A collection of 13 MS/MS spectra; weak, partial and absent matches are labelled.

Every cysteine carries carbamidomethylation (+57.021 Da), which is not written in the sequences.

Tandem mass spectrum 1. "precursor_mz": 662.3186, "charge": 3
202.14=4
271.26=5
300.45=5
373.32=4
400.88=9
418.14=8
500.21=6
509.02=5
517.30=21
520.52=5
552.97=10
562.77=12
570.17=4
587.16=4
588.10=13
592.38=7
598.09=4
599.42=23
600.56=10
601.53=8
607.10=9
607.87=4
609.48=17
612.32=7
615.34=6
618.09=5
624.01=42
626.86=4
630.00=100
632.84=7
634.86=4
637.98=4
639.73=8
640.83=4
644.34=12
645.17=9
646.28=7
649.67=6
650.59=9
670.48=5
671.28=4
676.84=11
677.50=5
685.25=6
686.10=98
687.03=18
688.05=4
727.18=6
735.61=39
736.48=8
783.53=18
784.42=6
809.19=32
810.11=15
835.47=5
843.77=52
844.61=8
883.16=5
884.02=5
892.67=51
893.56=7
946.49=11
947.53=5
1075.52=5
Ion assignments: 373.32 [y3]; 599.42 [y5]; 670.48 [y6]; 783.53 [y7]; 946.49 [y8]; 1075.52 [y9]; 607.10 [y10^2]; 686.10 [y12^2]; 735.61 [y13^2]; 809.19 [y14^2]; 892.67 [y15^2]; 202.14 [b2]; 615.34 [b5]; 676.84 [y12-H2O^2]; 843.77 [y15-H3PO4^2]; 271.26 [b3-H3PO4]; 418.14 [b4-H3PO4]; 517.30 [b5-H3PO4]; 552.97 [b10-H3PO4^2]; 609.48 [b11-H3PO4^2]; 644.34 [a6]; 630.00 [precursor-H3PO4^3]; 600.56 [y5 isotope]; 784.42 [y7 isotope]; 947.53 [y8 isotope]
Interpretation: SNS[Phospho]FVGTHEYLAPEIIK
Probability: 0.95
Formula: C87H134N21O30P
Monoisotopic mass: 1983.9343 Da
Precursor mass error: -0.2 ppm
Backbone bonds with an ion: 11 of 16

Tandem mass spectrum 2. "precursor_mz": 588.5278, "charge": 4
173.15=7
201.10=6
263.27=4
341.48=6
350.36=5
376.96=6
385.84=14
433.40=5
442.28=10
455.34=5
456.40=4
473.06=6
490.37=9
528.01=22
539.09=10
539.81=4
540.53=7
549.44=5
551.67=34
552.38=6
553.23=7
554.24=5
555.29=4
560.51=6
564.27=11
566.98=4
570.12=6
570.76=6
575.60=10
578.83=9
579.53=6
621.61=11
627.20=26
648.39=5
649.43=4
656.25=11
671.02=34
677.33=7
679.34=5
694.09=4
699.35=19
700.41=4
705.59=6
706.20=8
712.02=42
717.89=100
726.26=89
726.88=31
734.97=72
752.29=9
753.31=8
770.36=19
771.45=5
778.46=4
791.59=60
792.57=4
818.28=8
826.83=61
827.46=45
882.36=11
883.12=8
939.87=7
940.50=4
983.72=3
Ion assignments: 549.44 [y5]; 671.02 [y12^2]; 734.97 [y13^2]; 490.37 [y13^3]; 791.59 [y14^2]; 528.01 [y14^3]; 826.83 [y15^2]; 551.67 [y15^3]; 939.87 [y17^2]; 656.25 [y18^3]; 717.89 [y20^3]; 201.10 [b2]; 699.35 [b7]; 770.36 [b8]; 882.36 [y16-H2O^2]; 553.23 [b6-NH3]; 752.29 [b8-H2O]; 173.15 [a2]; 627.20 [y11^2 or y17^3]; 564.27 [precursor-H3PO4^4]; 700.41 [b7 isotope]; 771.45 [b8 isotope]
Interpretation: TVANSPEALQSPHSSES[Phospho]AFALK
Probability: 0.70
Close rivals: TVANSPEALQSPHSS[Phospho]ESAFALK, probability 0.15; TVANSPEALQSPHS[Phospho]SESAFALK, probability 0.10

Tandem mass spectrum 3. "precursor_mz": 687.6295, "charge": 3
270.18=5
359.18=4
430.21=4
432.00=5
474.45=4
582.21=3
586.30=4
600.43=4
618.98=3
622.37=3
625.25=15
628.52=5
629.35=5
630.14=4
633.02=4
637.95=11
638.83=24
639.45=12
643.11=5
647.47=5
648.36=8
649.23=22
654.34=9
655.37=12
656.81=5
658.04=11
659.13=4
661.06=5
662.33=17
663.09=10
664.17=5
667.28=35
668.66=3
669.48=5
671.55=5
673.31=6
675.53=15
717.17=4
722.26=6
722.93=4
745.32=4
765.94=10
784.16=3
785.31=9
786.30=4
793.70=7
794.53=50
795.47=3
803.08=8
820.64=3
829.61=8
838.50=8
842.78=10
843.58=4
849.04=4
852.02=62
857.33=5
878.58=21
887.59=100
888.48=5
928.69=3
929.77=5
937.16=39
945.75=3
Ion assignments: 638.83 [y11^2]; 722.26 [y12^2]; 765.94 [y13^2]; 794.53 [y14^2]; 852.02 [y15^2]; 887.59 [y16^2]; 937.16 [y17^2]; 625.25 [y17^3]; 654.34 [y18^3]; 359.18 [b4]; 785.31 [b8]; 849.04 [b16^2]; 803.08 [y15-H3PO4^2]; 838.50 [y16-H3PO4^2]; 878.58 [y16-H2O^2]; 270.18 [b3-H2O]; 655.37 [precursor-H3PO4^3]; 786.30 [b8 isotope]
Interpretation: TSVADGSS[Phospho]PPHSHNIEMSK
Probability: 0.98
Formula: C81H130N25O34PS
Monoisotopic mass: 2059.8670 Da
Precursor mass error: -0.2 ppm
Backbone bonds with an ion: 9 of 18

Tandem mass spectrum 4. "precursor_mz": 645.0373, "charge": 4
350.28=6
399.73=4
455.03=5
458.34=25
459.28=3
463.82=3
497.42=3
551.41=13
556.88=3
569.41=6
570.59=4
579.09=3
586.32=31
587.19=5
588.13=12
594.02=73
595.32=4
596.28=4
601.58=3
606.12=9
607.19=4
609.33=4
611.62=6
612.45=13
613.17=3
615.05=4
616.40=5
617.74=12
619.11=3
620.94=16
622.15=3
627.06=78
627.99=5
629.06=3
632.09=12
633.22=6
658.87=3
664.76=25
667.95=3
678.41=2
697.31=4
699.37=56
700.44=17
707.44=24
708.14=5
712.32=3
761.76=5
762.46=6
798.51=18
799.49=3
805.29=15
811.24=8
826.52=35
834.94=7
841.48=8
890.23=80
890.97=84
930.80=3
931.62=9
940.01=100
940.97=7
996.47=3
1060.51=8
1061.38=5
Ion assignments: 458.34 [y4]; 586.32 [y5]; 699.37 [y6]; 798.51 [y7]; 697.31 [b12^2]; 761.76 [b13^2]; 826.52 [b14^2]; 551.41 [b14^3]; 890.23 [b15^2]; 594.02 [b15^3]; 940.01 [b16^2]; 627.06 [b16^3]; 811.24 [b21^3]; 841.48 [b15-H3PO4^2]; 632.09 [b17-H3PO4^3]; 459.28 [y4 isotope]; 587.19 [y5 isotope]; 700.44 [y6 isotope]; 799.49 [y7 isotope]
Interpretation: SGS[Phospho]WAHDRDEGDEEQVLQPTIK
Probability: 0.55
Close rivals: S[Phospho]GSWAHDRDEGDEEQVLQPTIK, probability 0.45

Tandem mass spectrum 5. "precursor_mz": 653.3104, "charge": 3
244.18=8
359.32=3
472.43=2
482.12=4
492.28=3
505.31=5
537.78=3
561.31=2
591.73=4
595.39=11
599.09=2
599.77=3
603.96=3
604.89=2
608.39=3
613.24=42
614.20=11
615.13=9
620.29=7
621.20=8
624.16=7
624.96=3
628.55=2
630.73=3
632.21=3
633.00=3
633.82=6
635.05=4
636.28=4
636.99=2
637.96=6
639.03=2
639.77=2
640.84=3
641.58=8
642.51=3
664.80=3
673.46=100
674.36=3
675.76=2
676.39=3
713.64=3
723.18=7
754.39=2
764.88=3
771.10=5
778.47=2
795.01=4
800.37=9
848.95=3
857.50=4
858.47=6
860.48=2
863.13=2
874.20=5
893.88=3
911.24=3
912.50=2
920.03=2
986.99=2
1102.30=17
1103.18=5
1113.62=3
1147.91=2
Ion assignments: 244.18 [y2]; 359.32 [y3]; 472.43 [y4]; 537.78 [y9^2]; 673.46 [y12^2]; 613.24 [b6]; 800.37 [b15^2]; 595.39 [b6-H2O]; 857.50 [b17-H3PO4^2]; 614.20 [b6 isotope]
Interpretation: LELSAVPSSYS[Phospho]SGQLDPK
Probability: 0.50
Close rivals: LELSAVPSSYSS[Phospho]GQLDPK, probability 0.40

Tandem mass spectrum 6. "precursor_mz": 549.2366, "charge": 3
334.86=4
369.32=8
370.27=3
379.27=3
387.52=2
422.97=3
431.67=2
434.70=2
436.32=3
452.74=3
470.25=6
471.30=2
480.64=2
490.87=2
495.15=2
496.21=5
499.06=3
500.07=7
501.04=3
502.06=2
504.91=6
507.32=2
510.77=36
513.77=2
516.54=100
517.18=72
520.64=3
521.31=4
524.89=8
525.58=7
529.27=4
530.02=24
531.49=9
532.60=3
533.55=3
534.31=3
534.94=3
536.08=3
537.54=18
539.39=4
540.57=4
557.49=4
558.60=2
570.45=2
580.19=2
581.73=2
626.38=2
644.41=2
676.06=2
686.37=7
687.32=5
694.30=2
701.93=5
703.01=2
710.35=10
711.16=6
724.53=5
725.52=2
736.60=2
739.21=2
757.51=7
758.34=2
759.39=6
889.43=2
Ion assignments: none
Interpretation: no peptide assigned

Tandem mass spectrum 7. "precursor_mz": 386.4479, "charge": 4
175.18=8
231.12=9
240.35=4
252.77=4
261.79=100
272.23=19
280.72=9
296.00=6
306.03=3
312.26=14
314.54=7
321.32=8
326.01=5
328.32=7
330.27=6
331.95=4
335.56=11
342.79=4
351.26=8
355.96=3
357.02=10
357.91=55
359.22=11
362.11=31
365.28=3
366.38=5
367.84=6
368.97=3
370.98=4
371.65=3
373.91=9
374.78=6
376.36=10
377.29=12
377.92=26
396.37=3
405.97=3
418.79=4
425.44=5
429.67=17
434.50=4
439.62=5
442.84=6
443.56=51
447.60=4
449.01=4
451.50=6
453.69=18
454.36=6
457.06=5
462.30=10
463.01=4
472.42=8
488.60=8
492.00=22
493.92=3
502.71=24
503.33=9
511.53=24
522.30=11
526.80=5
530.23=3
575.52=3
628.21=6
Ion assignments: 175.18 [y1]; 312.26 [y2]; 425.44 [y3]; 522.30 [y4]; 261.79 [y4^2]; 443.56 [y7^2]; 472.42 [y11^3]; 511.53 [b8^2]; 376.36 [b3-H2O]; 377.29 [b3-NH3]; 280.72 [b5-H3PO4^2]; 462.30 [b8-H3PO4^2]; 362.11 [precursor-H3PO4^4]
Interpretation: KKHPS[Phospho]PEHPLHR
Probability: 0.99
Formula: C65H104N23O19P
Monoisotopic mass: 1541.7616 Da
Precursor mass error: +0.5 ppm
Backbone bonds with an ion: 6 of 11

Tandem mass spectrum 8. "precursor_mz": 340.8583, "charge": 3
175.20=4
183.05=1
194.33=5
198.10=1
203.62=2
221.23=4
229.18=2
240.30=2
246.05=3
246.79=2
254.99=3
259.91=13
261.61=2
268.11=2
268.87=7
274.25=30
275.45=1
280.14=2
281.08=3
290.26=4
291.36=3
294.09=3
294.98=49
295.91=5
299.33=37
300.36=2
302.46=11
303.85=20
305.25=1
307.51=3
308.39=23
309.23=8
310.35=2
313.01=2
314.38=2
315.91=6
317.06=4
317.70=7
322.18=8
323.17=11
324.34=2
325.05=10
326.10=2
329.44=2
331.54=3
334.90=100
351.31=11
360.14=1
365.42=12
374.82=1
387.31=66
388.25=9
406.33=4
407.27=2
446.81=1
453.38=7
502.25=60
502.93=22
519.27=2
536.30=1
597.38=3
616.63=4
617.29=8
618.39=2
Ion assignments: 175.20 [y1]; 274.25 [y2]; 387.31 [y3]; 597.38 [y5]; 299.33 [y5^2]; 317.70 [b5^2]; 268.87 [b5-H3PO4^2]; 365.42 [b6-H2O^2]; 229.18 [a2]; 308.39 [precursor-H3PO4^3]; 334.90 [precursor-H2O^3]; 388.25 [y3 isotope]
Interpretation: QKS[Phospho]PLLVR
Probability: 0.95
Formula: C42H78N13O14P
Monoisotopic mass: 1019.5529 Da
Precursor mass error: +0.2 ppm
Backbone bonds with an ion: 4 of 7

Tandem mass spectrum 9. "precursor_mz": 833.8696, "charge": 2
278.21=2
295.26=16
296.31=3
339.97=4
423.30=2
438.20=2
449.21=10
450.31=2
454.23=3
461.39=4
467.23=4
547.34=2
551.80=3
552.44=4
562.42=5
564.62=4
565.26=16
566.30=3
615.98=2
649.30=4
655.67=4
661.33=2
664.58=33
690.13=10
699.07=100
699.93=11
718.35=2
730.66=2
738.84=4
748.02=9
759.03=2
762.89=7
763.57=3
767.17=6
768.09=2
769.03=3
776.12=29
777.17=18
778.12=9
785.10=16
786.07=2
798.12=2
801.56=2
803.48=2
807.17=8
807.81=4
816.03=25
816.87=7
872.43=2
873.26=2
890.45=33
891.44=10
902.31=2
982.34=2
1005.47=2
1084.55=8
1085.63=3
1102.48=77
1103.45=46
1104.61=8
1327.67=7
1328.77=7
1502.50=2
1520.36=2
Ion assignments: 461.39 [y5]; 562.42 [y6]; 649.30 [y7]; 890.45 [y10]; 1102.48 [y12]; 551.80 [y12^2]; 1327.67 [y14]; 664.58 [y14^2]; 748.02 [y15^2]; 339.97 [b3]; 565.26 [b5]; 718.35 [y8-H2O]; 872.43 [y10-H2O]; 1084.55 [y12-H2O]; 699.07 [y15-H3PO4^2]; 738.84 [y15-H2O^2]; 467.23 [b5-H3PO4]; 785.10 [precursor-H3PO4^2]; 566.30 [b5 isotope]; 891.44 [y10 isotope]; 1085.63 [y12-H2O isotope]; 1103.45 [y12 isotope]; 1328.77 [y14 isotope]
Interpretation: ATS[Phospho]PQPDGPSSTGGSLK
Probability: 0.98
Formula: C65H108N19O30P
Monoisotopic mass: 1665.7247 Da
Precursor mass error: -0.0 ppm
Backbone bonds with an ion: 7 of 16

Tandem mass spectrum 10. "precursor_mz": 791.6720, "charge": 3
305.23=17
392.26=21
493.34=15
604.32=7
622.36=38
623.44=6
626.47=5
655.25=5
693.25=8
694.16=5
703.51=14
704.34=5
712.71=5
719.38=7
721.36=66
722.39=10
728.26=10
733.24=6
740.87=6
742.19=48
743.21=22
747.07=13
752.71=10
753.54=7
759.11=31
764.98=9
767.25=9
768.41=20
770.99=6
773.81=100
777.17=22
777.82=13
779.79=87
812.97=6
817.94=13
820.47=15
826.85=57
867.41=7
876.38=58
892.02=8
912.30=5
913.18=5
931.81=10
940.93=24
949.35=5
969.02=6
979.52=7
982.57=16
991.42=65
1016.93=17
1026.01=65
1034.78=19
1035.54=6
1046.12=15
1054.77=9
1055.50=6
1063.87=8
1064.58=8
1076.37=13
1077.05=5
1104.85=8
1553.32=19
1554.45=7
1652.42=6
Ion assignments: 305.23 [y3]; 392.26 [y4]; 493.34 [y5]; 622.36 [y6]; 721.36 [y7]; 820.47 [y8]; 1064.58 [y10]; 767.25 [y14^2]; 1063.87 [y19^2]; 626.47 [b5]; 912.30 [b8]; 655.25 [b11^2]; 712.71 [b12^2]; 826.85 [b14^2]; 876.38 [b15^2]; 940.93 [b16^2]; 991.42 [b17^2]; 1034.78 [b18^2]; 604.32 [y6-H2O]; 728.26 [b13-H3PO4^2]; 867.41 [b15-H2O^2]; 892.02 [b16-H3PO4^2]; 1026.01 [b18-H2O^2]; 768.41 [y15-H3PO4^2 or b13-H2O^2]; 931.81 [y17^2 or b16-H2O^2]; 759.11 [precursor-H3PO4^3]
Interpretation: VFTYDNTASET[Phospho]DEVVETSTGK
Probability: 0.45
Close rivals: VFTYDNTAS[Phospho]ETDEVVETSTGK, probability 0.45; VFTYDNT[Phospho]ASETDEVVETSTGK, probability 0.10

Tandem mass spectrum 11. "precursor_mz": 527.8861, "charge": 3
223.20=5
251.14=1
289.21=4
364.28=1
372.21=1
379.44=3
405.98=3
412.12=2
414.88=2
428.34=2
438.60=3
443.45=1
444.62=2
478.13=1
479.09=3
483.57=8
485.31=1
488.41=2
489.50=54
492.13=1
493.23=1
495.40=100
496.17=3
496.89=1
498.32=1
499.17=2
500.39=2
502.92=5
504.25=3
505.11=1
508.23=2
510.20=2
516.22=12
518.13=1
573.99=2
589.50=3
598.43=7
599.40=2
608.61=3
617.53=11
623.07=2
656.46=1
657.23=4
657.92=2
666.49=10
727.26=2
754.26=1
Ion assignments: 289.21 [y2]; 666.49 [y11^2]; 727.26 [b6]; 414.88 [b7^2]; 500.39 [b9^2]; 379.44 [y7-H3PO4^2]; 617.53 [y11-H3PO4^2]; 598.43 [b11-H3PO4^2]; 223.20 [a2]; 495.40 [precursor-H3PO4^3]
Interpretation: SYSHDHTGNLT[Phospho]NR
Probability: 0.99
Formula: C61H93N22O26P
Monoisotopic mass: 1580.6369 Da
Precursor mass error: -0.3 ppm
Backbone bonds with an ion: 5 of 12

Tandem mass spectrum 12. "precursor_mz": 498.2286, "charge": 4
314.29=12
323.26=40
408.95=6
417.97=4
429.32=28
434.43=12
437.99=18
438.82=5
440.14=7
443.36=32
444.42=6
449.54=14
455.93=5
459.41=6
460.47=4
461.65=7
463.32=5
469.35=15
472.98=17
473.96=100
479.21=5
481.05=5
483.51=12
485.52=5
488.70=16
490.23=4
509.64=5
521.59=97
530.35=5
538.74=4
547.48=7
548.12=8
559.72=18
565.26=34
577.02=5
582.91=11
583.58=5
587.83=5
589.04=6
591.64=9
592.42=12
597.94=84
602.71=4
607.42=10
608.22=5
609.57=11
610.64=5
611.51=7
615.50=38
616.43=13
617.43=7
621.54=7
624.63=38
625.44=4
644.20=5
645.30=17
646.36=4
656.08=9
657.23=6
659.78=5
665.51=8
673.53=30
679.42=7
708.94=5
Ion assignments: 434.43 [y4]; 645.30 [y6]; 323.26 [y6^2]; 521.59 [y13^3]; 597.94 [y15^3]; 314.29 [b3]; 429.32 [b4]; 679.42 [b6]; 673.53 [b11^2]; 615.50 [b16^3]; 607.42 [y11-H3PO4^2]; 443.36 [b8-H3PO4^2]; 624.63 [b11-H3PO4^2]; 473.96 [precursor-H3PO4^4]; 646.36 [y6 isotope]
Interpretation: AKNDLHHS[Phospho]PQHPNTADK
Probability: 0.99
Formula: C80H125N28O30P
Monoisotopic mass: 1988.8854 Da
Precursor mass error: -0.1 ppm
Backbone bonds with an ion: 7 of 16

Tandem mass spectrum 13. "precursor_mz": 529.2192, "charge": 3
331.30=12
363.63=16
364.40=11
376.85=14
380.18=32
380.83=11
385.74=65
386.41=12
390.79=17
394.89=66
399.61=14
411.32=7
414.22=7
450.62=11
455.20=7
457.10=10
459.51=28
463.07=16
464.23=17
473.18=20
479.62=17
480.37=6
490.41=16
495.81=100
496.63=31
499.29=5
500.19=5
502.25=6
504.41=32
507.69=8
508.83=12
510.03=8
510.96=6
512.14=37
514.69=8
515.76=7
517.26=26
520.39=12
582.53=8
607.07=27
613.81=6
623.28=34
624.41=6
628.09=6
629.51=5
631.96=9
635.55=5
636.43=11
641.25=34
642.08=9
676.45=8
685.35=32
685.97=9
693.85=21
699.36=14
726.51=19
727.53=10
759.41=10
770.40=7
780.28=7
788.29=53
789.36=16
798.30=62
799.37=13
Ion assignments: 411.32 [y3]; 512.14 [y4]; 641.25 [y5]; 788.29 [y6]; 394.89 [y6^2]; 508.83 [y8^2]; 685.35 [y11^2]; 455.20 [b4]; 699.36 [b6]; 798.30 [b7]; 399.61 [b7^2]; 473.18 [b8^2]; 414.22 [y4-H3PO4]; 636.43 [y11-H3PO4^2]; 780.28 [b7-H2O]; 642.08 [y5 isotope]; 789.36 [y6 isotope]; 799.37 [b7 isotope]
Interpretation: SETHDEVFETS[Phospho]PK
Probability: 0.85
Close rivals: SETHDEVFET[Phospho]SPK, probability 0.15
Formula: C64H97N16O29P
Monoisotopic mass: 1584.6345 Da
Precursor mass error: +0.8 ppm
Backbone bonds with an ion: 8 of 12

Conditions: Taxon: Arabidopsis thaliana. The protein sample was treated with trypsin for digestion. Instrument: LTQ Orbitrap. Fragment m/z values are accurate only to about 0.5.